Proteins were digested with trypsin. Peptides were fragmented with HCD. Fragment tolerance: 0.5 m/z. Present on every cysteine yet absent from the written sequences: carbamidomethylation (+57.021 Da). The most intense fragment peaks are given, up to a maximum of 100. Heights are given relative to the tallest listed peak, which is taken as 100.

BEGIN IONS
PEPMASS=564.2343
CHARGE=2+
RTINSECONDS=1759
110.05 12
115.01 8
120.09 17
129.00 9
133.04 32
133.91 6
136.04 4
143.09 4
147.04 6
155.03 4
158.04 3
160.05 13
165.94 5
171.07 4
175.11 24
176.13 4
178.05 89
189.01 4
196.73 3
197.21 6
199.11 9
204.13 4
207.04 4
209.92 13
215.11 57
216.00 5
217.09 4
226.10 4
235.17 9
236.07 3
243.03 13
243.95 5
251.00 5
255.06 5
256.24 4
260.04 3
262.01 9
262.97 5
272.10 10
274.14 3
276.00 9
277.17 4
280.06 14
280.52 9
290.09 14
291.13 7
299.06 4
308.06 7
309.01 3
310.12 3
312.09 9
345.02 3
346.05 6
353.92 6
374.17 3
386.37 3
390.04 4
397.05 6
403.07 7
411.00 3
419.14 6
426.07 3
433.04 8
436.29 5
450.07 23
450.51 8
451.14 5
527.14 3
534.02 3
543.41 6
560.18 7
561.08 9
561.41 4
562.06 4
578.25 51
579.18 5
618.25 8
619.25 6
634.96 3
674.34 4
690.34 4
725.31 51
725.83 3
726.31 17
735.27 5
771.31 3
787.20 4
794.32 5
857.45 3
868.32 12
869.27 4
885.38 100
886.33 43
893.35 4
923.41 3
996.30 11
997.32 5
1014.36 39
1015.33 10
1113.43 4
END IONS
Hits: {"LECFQCDR": "firm, 99%"}
Modified residues: only the fixed ones
Formula: C45H70N14O16S2
Theoretical neutral mass: 1126.4536 Da
Error: +0.4 ppm
Bond coverage: 7 of 7
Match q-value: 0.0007
Precursor neutral mass: 1126.454 Da
Cleavage: one end was not made by the enzyme
Assignments:
imm. F 120.09
y_1-NH3 158.04
y_1 175.11
a_2 215.11
b_2 243.03
y_2-H2O 272.10
y_2 290.09
b_3 403.07
y_3 450.07
y_4-H2O 560.18
y_4 578.25
y_4 13C 579.18
y_5 725.31
y_6-NH3 868.32
y_6-NH3 13C 869.27
y_6 885.38
y_6 13C 886.33
y_7-H2O 996.30
y_7 1014.36
y_7 13C 1015.33